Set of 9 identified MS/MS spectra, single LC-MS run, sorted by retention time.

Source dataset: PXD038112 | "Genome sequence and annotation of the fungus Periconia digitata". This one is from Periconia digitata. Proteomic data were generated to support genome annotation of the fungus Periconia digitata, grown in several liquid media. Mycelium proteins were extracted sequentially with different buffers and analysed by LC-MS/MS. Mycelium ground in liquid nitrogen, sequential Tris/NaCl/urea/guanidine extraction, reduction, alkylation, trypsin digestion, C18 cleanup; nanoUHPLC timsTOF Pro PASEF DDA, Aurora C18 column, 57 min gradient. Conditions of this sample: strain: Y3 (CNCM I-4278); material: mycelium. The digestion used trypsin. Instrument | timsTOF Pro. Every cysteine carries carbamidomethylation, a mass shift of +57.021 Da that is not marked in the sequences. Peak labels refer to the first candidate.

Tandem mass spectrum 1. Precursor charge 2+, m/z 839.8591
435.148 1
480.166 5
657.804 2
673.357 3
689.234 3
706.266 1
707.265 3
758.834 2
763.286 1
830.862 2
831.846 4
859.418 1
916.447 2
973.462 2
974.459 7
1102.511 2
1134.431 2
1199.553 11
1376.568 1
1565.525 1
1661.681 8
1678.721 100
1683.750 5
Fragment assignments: y5 (673.357), y7 +DA (859.418), y8 +G (916.447), y9 +G (973.462), y10 +E (1102.511), y11 +P (1199.553), b4 (480.166), b6 +PE (706.266), b7 +G (763.286), b11 (1134.431), b13 +LE (1376.568), b6-17 (689.234), precursor-18^2 (830.862), precursor (1678.721)
Suggested sequence: YSDNPEGGDAQLEQR - 99%
PTMs: none
Chemical formula: C68H103N21O29
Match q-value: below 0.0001
Neutral mass: 1677.704 Da

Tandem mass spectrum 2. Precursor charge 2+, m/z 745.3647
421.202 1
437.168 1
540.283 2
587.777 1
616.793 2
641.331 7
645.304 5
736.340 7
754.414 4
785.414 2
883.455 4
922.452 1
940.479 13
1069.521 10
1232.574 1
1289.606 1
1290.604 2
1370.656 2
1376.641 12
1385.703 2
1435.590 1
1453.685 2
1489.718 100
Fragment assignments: y4 (540.283), y5 +T (641.331), y6 +I (754.414), y7 +E (883.455), y8 +G (940.479), y9 +E (1069.521), y10 +Y (1232.574), y10^2 (616.793), y11 +G (1289.606), y11^2 (645.304), y12 +S (1376.641), b4 (421.202), y8-18 (922.452), precursor (1489.718), y11 isotope (1290.604)
Suggested sequence: LSGYEGEITDLHR - 99%
PTMs: none
Chemical formula: C64H100N18O23
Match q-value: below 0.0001
Neutral mass: 1488.715 Da

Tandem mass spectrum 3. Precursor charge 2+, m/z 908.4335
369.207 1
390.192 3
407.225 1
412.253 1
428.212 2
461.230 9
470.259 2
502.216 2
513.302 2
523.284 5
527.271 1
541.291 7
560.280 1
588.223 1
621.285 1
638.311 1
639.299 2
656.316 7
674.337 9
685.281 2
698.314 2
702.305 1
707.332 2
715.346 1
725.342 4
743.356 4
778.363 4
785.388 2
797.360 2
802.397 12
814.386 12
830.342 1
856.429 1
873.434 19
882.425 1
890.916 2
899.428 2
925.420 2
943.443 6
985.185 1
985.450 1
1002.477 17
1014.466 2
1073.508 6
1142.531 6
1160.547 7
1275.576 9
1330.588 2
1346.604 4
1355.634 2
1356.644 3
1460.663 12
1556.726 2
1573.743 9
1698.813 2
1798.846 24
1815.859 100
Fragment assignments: y3 +QDK (390.192), y4 +A (461.230), y6 +NV (674.337), y7 +Q (802.397), y8 +A (873.434), y9 +E (1002.477), y10 +A (1073.508), y11 +S (1160.547), y12 +D (1275.576), y13 +A (1346.604), y14 +N (1460.663), y15 +I (1573.743), b4 (470.259), b5 +A (541.291), b6 +D (656.316), b7 +S (743.356), b8 +A (814.386), b9 +E (943.443), b10 +A (1014.466), b11 +Q (1142.531), b13 +NV (1355.634), y7-17 (785.388), y8-17 (856.429), y8-18^2 (428.212), y9-17 (985.450), y15-17 (1556.726), y15-18^2 (778.363), b5-18 (523.284), b6-18 (638.311), b6-17 (639.299), b7-18 (725.342), b8-17 (797.360), b9-18 (925.420), a5 (513.302), precursor-18^2 (899.428), precursor (1815.859), internal LINA (412.253)
Suggested sequence: ELINADSAEAQNVAQDK - 99%
PTMs: none
Chemical formula: C74H122N22O31
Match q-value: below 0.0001
Neutral mass: 1814.852 Da

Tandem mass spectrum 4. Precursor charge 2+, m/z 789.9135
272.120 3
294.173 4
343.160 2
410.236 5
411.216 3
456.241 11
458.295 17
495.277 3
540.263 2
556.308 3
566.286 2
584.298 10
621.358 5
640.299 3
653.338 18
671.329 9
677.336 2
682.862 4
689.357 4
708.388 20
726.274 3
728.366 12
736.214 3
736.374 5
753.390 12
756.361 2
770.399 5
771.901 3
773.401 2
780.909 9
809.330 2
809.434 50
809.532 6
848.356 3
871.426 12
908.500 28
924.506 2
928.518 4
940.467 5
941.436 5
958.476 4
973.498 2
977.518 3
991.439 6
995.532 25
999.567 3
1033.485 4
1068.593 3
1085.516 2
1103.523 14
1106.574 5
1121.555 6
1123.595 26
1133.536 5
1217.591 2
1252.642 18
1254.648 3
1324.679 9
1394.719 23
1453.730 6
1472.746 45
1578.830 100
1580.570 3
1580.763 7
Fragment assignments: y4 (458.295), y5 +Y (621.358), y6 +S (708.388), y7 +T (809.434), y8 +V (908.500), y9 +S (995.532), y10 +Q (1123.595), y11 +E (1252.642), y13 +AA (1394.719), b5 (456.241), b6 +Q (584.298), b7 +S (671.329), b8 +V (770.399), b10 +TS (958.476), b11 +Y (1121.555), y9-18 (977.518), y10-17 (1106.574), y12-18^2 (653.338), b6-18 (566.286), b10-18 (940.467), b10-17 (941.436), b11-18 (1103.523), a6 (556.308), precursor-18^2 (780.909), precursor (1578.830), internal AAE (272.120)
Suggested sequence: ALAAEQSVTSYPTIK - 99%
PTMs: none
Chemical formula: C70H115N17O24
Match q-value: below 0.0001
Neutral mass: 1577.812 Da

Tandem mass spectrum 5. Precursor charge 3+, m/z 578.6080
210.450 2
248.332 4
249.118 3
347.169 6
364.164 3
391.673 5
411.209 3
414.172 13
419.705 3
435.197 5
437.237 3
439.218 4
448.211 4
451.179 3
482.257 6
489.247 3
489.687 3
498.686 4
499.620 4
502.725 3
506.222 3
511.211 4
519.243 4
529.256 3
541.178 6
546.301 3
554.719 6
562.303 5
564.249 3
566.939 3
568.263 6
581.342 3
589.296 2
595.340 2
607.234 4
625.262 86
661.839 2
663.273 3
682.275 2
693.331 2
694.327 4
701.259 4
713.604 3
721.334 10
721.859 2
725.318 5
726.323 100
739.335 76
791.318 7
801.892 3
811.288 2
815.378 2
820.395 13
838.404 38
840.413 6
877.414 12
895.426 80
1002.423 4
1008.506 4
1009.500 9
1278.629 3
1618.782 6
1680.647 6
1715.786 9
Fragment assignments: y3 +YEK (439.218), y4 +E (568.263), y6 +TG (726.323), b3 +EFH (414.172), b6 +PDI (739.335), b7 +V (838.404), b7^2 (419.705), b8 +G (895.426), b8^2 (448.211), b9 +L (1008.506), y7-18^2 (411.209), y9-18^2 (489.247), b6-18 (721.334), b7-18 (820.395), b8-18 (877.414), a2 (249.118), internal TGEY (451.179), internal PDIVG (482.257), internal PDIVGL (595.340)
Suggested sequence: EFHPDIVGLTGEYEK - 99%
PTMs: none
Chemical formula: C79H116N18O26
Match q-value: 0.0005
Neutral mass: 1732.802 Da

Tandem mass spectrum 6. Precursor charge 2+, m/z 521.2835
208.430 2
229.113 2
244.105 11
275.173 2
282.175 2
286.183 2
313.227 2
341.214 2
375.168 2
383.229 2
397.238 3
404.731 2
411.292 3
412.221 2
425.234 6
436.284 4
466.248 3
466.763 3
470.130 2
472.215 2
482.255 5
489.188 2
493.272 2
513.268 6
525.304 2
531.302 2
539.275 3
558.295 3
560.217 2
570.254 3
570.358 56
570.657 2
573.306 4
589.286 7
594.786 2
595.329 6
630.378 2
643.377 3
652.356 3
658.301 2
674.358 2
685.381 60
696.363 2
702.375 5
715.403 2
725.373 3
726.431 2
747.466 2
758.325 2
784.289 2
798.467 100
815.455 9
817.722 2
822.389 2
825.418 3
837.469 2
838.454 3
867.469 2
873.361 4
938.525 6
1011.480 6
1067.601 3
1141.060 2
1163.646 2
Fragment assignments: y3 +AGK (275.173), y6 +PVV (570.358), y7 +D (685.381), y8 +L (798.467), b2 +GW (244.105), b4 +LD (472.215), b8 (838.454), internal LDPV (425.234)
Suggested sequence: GWLDPVVAGK - 99%
PTMs: none
Chemical formula: C49H76N12O13
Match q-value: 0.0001
Neutral mass: 1040.552 Da

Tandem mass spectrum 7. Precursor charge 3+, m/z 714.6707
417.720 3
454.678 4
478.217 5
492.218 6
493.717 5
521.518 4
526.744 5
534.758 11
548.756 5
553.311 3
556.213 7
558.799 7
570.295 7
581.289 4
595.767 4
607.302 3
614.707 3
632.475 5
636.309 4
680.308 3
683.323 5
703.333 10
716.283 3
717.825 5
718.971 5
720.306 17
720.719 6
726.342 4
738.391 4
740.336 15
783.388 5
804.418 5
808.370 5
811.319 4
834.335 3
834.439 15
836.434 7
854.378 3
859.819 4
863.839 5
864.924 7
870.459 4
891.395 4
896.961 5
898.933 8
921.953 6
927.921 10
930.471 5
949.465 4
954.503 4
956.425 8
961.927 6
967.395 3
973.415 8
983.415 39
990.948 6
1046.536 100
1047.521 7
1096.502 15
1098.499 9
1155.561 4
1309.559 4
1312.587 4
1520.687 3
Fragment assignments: y7 (834.439), y7^2 (417.720), y8 +D (949.465), y9 +P (1046.536), b5 (556.213), b7 +AI (740.336), b8 +N (854.378), b9 +E (983.415), b9^2 (492.218), b10 +L (1096.502), b10^2 (548.756), b13^2 +PDP (703.333), b17^2 (927.921), y11-17^2 (636.309)
Suggested sequence: DMTHAAINELPDPNYATLR - 99%
PTMs: none
Chemical formula: C92H144N26O31S
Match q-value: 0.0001
Neutral mass: 2140.990 Da

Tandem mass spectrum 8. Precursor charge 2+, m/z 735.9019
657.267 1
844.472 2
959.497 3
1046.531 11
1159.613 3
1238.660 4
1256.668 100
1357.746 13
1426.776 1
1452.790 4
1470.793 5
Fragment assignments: y7 (844.472), y8 +D (959.497), y9 +S (1046.531), y10 +L (1159.613), y11 +P (1256.668), y11-18 (1238.660), precursor (1470.793), internal PLSDED (657.267)
Suggested sequence: ITPLSDEDIQVLK - 99%
PTMs: none
Chemical formula: C65H111N15O23
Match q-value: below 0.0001
Neutral mass: 1469.789 Da

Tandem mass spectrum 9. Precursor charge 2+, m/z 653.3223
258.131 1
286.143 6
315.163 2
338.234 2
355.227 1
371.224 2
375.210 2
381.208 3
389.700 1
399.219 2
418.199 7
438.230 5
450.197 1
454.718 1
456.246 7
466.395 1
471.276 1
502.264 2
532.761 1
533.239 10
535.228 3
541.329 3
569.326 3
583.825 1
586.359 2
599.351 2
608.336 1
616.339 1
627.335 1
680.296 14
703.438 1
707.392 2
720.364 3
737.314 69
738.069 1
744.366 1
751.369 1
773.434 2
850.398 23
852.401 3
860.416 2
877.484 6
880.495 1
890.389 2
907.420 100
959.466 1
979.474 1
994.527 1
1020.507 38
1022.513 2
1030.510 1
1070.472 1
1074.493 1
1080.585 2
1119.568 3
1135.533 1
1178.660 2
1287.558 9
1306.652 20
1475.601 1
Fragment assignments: y4 (418.199), y5 +D (533.239), y6 +F (680.296), y7 +G (737.314), y8 +L (850.398), y9 +G (907.420), y10 +I (1020.507), y11 +V (1119.568), b3 +EGV (286.143), b4 +I (399.219), b5 +G (456.246), b6 +L (569.326), b8 +GF (773.434), b10 +DA (959.466), b11 +D (1074.493), y9-17 (890.389), b4-18 (381.208), b5-18 (438.230), b7-18 (608.336), a4 (371.224), a6 (541.329)
Suggested sequence: EGVIGLGFDADGR - 99%
PTMs: none
Chemical formula: C56H88N16O20
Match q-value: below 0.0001
Neutral mass: 1304.630 Da